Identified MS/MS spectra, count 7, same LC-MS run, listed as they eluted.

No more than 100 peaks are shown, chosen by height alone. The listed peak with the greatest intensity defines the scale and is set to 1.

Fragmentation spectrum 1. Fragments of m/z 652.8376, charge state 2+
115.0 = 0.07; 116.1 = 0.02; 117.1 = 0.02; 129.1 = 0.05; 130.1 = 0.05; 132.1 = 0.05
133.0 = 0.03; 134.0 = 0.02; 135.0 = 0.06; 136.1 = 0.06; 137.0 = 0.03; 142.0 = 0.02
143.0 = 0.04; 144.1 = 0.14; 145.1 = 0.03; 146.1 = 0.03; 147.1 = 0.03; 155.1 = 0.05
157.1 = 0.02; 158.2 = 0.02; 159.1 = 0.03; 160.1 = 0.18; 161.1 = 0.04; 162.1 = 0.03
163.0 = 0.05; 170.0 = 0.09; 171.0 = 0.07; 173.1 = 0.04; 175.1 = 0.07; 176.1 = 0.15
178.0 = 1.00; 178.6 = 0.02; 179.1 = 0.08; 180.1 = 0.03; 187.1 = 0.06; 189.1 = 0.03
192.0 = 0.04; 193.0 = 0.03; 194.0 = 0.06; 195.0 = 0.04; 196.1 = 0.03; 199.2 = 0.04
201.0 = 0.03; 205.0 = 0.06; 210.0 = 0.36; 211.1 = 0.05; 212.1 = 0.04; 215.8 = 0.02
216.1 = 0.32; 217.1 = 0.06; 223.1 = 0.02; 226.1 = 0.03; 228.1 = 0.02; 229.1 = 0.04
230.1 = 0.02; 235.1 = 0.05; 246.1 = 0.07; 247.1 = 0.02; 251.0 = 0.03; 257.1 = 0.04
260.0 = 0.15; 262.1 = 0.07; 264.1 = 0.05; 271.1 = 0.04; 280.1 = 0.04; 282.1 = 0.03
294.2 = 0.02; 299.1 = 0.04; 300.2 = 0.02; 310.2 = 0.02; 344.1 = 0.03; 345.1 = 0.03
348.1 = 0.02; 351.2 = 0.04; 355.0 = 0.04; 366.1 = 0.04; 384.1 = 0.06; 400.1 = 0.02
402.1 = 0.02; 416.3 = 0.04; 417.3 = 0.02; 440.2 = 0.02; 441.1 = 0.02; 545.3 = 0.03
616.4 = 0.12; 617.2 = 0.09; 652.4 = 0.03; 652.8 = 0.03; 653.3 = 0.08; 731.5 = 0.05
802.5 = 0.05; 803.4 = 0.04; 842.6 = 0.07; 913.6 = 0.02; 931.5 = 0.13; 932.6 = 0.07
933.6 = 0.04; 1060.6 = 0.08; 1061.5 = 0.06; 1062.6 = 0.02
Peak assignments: 260.0 [b2]; 175.1 [y1]; 246.1 [y2]; 229.1 [y2-NH3]; 545.3 [y5]; 157.1 [y1-H2O]
Peptide: MQRRMGEAVAR - probable
Elemental formula: C51H93N21O15S2 | Error: +0.4 ppm | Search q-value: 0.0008 | Precursor neutral mass: 1303.661 Da | Residues the ladder does not order: M1-Q2, R3-G6, E7-V9

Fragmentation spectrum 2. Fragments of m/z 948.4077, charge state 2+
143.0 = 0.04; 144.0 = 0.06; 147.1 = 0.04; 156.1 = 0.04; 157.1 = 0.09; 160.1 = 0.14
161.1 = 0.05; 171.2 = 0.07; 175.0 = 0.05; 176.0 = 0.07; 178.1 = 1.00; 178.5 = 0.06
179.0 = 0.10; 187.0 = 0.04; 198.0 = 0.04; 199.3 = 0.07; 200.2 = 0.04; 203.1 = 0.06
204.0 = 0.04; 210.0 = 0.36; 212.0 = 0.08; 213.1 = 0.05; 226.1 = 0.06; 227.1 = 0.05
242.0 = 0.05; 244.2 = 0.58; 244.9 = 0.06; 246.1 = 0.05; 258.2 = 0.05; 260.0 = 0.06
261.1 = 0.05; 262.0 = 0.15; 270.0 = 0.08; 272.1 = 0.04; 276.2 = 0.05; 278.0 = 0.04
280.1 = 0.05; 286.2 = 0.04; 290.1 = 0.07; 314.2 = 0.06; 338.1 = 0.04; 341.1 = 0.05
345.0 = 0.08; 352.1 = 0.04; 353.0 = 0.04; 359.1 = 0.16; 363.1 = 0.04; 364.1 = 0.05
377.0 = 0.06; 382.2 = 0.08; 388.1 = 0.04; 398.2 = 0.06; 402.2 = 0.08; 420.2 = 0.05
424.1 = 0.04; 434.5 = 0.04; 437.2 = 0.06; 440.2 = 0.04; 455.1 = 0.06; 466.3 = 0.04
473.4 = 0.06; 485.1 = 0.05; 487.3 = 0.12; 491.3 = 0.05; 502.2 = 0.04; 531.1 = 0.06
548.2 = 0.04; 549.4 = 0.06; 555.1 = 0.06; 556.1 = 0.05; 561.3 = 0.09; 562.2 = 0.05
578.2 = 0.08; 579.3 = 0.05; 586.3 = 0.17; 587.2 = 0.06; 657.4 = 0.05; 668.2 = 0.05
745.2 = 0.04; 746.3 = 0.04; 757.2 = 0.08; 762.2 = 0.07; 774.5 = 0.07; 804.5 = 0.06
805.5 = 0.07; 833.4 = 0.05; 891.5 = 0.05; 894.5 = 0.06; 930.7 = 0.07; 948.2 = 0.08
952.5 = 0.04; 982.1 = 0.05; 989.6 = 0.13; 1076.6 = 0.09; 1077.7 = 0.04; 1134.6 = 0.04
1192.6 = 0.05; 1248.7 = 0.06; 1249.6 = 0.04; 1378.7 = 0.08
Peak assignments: 244.2 [y2 or a3]; 586.3 [y5]; 359.1 [y3 or b4]; 989.6 [y10]; 487.3 [y4]; 157.1 [b2]; 1076.6 [y11]; 587.2 [y5 isotope]; 657.4 [y6]; 272.1 [b3]; 147.1 [y1]; 1077.7 [y11 isotope]
Peptide: GVDSC[Carbamidomethyl]EGDSGGAFAVQDPK - secure
Elemental formula: C77H118N22O32S | Error: +0.3 ppm | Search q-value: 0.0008 | Precursor neutral mass: 1894.801 Da | Residues the ladder does not order: G1-V2, S4-D8, G10-F13, Q16-P18

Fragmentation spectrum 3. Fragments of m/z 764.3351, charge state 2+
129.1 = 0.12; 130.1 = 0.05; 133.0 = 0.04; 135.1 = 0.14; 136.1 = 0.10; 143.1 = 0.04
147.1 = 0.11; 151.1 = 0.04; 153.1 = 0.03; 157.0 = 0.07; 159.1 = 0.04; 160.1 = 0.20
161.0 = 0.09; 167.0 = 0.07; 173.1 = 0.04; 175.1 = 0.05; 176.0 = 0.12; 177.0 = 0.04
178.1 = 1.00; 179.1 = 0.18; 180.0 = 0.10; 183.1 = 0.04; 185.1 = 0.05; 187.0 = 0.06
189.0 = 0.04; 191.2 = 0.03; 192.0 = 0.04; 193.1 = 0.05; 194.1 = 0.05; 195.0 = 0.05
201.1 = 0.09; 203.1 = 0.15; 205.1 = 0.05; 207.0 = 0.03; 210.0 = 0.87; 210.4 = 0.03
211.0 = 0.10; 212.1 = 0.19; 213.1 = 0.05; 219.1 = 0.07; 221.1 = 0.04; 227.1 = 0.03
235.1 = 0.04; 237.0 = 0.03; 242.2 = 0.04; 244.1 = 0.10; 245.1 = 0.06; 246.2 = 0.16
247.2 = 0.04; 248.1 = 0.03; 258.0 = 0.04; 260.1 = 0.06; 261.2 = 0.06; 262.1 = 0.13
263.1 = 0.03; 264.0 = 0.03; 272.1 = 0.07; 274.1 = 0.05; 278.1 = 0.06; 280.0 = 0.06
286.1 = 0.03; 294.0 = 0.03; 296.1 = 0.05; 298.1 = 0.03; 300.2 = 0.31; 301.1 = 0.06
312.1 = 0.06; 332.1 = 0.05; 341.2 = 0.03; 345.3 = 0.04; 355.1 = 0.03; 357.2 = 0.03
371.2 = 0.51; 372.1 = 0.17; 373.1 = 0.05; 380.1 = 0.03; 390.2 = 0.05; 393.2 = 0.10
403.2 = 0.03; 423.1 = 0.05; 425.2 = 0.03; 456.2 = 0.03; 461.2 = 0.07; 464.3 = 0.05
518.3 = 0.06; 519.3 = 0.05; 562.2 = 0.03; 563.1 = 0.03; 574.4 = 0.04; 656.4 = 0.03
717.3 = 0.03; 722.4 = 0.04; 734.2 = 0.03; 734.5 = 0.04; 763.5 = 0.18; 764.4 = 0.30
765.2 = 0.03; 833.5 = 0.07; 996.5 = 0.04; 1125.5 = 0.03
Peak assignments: 203.1 [b2]; 129.1 [y1-H2O]; 147.1 [y1]; 244.1 [y2-NH3]; 461.2 [y4]; 833.5 [y7]; 185.1 [b2-H2O]; 332.1 [b3]; 390.2 [y3]; 175.1 [a2]; 996.5 [y8]; 734.5 [y6]; 574.4 [y5]; 403.2 [b4]; 1125.5 [y9]; 717.3 [y6-NH3]
Peptide: SDEAEYVC[Carbamidomethyl]IAENK - probable
Elemental formula: C63H98N16O26S | Error: -0.2 ppm | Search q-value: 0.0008 | Precursor neutral mass: 1526.656 Da | Residues the ladder does not order: S1-D2, E11-N12

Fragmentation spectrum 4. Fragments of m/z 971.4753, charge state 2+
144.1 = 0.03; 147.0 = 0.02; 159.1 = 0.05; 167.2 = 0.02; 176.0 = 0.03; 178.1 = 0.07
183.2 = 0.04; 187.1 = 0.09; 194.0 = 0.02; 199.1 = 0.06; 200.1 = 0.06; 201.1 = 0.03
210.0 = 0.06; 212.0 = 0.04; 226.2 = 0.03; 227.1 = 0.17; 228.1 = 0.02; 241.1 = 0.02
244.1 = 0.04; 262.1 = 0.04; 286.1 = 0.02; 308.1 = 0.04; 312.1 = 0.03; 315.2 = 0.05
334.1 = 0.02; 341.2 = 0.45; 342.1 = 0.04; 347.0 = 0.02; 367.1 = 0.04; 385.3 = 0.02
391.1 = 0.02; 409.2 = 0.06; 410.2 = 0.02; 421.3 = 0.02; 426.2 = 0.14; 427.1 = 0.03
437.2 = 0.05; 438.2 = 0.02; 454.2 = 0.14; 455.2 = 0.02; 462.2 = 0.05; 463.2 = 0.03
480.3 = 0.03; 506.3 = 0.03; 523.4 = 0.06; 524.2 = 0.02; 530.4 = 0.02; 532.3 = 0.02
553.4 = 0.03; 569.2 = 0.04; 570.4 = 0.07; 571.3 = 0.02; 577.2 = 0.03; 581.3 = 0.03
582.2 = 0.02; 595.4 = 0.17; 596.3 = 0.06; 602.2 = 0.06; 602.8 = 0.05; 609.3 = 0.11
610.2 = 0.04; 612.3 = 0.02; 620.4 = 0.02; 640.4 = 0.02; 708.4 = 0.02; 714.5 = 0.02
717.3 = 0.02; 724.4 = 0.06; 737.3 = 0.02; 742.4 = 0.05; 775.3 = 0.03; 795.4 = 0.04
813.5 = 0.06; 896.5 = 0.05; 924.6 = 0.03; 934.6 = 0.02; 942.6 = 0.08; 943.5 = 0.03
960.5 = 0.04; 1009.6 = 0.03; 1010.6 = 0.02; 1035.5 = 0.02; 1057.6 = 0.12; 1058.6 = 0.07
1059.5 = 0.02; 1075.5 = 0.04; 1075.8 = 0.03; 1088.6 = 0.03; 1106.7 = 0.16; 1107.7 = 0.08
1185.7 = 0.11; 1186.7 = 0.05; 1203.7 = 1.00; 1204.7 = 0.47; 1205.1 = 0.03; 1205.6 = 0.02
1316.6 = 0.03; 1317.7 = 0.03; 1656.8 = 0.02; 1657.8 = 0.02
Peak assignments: 1203.7 [y11]; 1204.7 [y11 isotope]; 1106.7 [y10]; 609.3 [y5 or b6-NH3]; 1185.7 [y11-H2O]; 187.1 [b2]; 1107.7 [y10 isotope]; 724.4 [y6]; 159.1 [a2]; 896.5 [y8]; 462.2 [y4]; 262.1 [y2]; 244.1 [y2-H2O]; 795.4 [y7]; 1009.6 [y9]; 1088.6 [y10-H2O]; 1656.8 [y15]; 1657.8 [y15 isotope]; 1010.6 [y9 isotope]
Peptide: DAVPENLPPLTADFAEDK - secure
Elemental formula: C86H132N20O31 | Error: -0.4 ppm | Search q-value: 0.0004 | Precursor neutral mass: 1940.936 Da | Residues the ladder does not order: D1-A2, P4-L7, D13-F14, A15-E16, D17-K18

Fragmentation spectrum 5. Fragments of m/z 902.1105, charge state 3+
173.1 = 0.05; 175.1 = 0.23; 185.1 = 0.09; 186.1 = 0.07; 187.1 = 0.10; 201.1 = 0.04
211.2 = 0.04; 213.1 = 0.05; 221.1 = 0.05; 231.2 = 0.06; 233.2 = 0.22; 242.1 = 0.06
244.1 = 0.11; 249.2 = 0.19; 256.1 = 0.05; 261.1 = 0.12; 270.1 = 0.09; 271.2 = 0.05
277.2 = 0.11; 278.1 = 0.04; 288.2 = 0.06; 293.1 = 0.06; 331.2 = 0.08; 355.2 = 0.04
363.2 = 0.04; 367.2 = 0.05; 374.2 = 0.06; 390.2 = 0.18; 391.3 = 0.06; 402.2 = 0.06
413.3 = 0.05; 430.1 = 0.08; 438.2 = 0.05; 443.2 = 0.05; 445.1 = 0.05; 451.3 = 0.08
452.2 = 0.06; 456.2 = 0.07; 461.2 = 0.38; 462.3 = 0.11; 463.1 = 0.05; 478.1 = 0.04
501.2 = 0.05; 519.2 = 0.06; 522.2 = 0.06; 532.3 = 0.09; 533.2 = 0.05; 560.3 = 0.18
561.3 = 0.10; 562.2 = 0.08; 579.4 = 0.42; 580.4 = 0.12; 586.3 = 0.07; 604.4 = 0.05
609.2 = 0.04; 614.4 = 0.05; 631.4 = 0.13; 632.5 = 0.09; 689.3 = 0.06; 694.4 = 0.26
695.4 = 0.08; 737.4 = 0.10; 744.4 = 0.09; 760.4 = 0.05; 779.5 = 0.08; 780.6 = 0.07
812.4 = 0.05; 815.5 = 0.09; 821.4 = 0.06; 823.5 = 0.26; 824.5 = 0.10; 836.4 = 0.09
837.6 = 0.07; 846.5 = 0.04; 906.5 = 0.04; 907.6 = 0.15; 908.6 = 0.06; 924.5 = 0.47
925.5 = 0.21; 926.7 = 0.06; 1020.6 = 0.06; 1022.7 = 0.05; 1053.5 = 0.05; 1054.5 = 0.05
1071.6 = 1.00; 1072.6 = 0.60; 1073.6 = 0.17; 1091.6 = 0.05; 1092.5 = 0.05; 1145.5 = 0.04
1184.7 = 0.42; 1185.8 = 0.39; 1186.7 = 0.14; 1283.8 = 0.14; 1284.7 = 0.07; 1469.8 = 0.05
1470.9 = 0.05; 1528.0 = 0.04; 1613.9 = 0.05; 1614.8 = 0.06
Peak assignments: 1071.6 [y8]; 1072.6 [y8 isotope]; 924.5 [y7]; 579.4 [y4]; 1184.7 [y9]; 1185.8 [y9 isotope]; 823.5 [y6]; 694.4 [y5]; 175.1 [y1]; 925.5 [y7 isotope]; 249.2 [a2]; 907.6 [b8]; 1283.8 [y10]; 580.4 [y4 isotope]; 277.2 [b2]; 824.5 [y6 isotope]; 737.4 [b6]; 836.4 [b7]; 695.4 [y5 isotope]; 451.3 [y3]; 1284.7 [y10 isotope]; 288.2 [y2]; 374.2 [b3]; 1614.8 [y14 isotope]; 1020.6 [b9]; 908.6 [b8 isotope]; 519.2 [b4-H2O]; 1091.6 [b10]; 1613.9 [y14]; 1053.5 [y8-H2O]; 1092.5 [b10 isotope]; 1469.8 [y12]; 1470.9 [y12 isotope]; 906.5 [y7-H2O]
Peptide: FEPYEAVALASGGEVIFTEDQYIR - secure
Elemental formula: C124H182N28O40 | Error: +1.1 ppm | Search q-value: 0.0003 | Precursor neutral mass: 2703.310 Da | Residues the ladder does not order: F1-E2, Y4-A6, S11-G12, G13-E14

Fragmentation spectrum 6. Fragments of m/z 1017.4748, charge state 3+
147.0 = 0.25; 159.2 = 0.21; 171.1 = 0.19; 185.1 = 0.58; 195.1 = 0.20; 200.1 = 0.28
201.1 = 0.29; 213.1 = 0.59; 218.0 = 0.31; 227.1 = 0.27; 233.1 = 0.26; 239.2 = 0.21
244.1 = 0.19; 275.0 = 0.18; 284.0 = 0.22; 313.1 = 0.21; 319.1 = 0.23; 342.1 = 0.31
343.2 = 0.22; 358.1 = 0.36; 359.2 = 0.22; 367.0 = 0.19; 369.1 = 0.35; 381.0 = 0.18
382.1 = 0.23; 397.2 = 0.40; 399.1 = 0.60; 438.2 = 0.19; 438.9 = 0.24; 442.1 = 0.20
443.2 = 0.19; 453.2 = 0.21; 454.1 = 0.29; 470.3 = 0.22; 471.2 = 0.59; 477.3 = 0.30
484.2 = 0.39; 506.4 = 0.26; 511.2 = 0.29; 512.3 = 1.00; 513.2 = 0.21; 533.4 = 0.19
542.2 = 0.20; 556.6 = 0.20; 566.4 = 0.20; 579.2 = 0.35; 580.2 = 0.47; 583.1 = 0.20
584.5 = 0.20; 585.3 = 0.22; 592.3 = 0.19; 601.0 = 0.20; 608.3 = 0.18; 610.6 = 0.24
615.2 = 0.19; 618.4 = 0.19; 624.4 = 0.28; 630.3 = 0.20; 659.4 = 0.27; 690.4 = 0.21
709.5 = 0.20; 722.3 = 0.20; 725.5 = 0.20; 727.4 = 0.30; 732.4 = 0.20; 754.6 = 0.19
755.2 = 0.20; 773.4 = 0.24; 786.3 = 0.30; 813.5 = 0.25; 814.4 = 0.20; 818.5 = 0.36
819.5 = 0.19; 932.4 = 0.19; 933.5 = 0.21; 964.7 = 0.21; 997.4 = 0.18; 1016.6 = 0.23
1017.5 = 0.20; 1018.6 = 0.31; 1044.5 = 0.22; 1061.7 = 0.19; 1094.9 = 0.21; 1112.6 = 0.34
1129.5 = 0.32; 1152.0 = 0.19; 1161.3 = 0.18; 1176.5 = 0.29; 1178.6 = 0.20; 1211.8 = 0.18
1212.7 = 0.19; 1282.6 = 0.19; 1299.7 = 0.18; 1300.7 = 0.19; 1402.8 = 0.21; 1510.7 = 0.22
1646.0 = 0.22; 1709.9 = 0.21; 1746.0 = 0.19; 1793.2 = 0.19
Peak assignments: 512.3 [b5]; 399.1 [b4]; 213.1 [b2]; 185.1 [a2]; 484.2 [a5]; 818.5 [y8]; 1112.6 [b10-NH3]; 1129.5 [b10]; 218.0 [y2]; 342.1 [b3]; 477.3 [y5]; 1176.5 [y11]; 201.1 [y2-NH3]; 200.1 [y2-H2O or b4++]; 624.4 [y6]; 659.4 [b6]; 319.1 [y3]; 513.2 [b5 isotope]; 239.2 [y5++]; 1709.9 [y16]; 195.1 [b2-H2O]; 932.4 [y9]; 819.5 [y8 isotope]
Peptide: DPEGLFLQDNIVAEFSVDENGHM[Oxidation]SATAK - secure
Elemental formula: C131H200N34O48S | Error: +1.7 ppm | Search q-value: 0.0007 | Precursor neutral mass: 3049.403 Da | Residues the ladder does not order: D1-P2, L7-N10, I11-V12, A13-V17, D18-E19, G21-H22, S24-A25, A27-K28

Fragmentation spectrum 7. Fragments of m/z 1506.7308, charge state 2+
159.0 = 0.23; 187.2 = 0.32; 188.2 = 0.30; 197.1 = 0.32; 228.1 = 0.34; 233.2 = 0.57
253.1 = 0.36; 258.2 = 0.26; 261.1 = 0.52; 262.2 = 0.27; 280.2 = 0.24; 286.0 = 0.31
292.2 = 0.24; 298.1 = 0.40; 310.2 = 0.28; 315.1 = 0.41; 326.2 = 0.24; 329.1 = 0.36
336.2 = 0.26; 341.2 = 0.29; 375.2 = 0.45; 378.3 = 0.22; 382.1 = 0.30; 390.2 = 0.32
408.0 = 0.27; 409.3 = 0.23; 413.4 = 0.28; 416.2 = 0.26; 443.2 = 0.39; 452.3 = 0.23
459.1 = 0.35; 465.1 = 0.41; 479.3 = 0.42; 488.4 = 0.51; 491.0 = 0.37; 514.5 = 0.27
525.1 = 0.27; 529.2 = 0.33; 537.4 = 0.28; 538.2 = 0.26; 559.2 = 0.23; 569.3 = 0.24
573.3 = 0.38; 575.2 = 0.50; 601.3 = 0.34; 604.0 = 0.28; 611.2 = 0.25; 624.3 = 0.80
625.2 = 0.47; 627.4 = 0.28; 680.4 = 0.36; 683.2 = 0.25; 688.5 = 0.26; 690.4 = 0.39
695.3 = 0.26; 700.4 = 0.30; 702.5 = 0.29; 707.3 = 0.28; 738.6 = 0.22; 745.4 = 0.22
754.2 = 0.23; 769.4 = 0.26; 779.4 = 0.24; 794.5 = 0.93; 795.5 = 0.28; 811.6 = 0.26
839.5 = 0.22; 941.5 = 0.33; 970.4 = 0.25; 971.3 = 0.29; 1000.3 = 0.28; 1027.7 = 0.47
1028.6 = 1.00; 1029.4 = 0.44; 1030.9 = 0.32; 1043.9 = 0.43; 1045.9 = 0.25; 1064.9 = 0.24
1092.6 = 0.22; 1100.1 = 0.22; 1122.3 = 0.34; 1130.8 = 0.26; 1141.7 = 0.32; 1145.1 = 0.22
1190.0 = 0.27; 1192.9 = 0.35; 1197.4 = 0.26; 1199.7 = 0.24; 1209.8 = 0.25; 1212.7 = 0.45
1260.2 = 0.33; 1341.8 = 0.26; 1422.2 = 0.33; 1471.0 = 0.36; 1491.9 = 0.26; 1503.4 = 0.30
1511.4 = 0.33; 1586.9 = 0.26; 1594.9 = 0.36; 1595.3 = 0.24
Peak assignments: 1028.6 [y9]; 794.5 [y7]; 624.3 [y5]; 261.1 [y2]; 1212.7 [y11]; 601.3 [b6]; 941.5 [y8]; 1141.7 [y10]; 702.5 [a7]; 341.2 [b4]; 795.5 [y7 isotope]; 537.4 [y4]; 1341.8 [y12]
Peptide: LLGGLM[Oxidation]EADVNEEGVQEALSFAVSEFNK - probable
Elemental formula: C131H206N32O47S | Error: +1.2 ppm | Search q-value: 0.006 | Precursor neutral mass: 3011.447 Da | Residues the ladder does not order: L1-G4, L5-M6, E7-Q16, A22-V23, E25-F26, N27-K28

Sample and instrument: The sample was digested using trypsin. Fragmentation mode: HCD. Expect fragment mass errors of up to 0.5 m/z.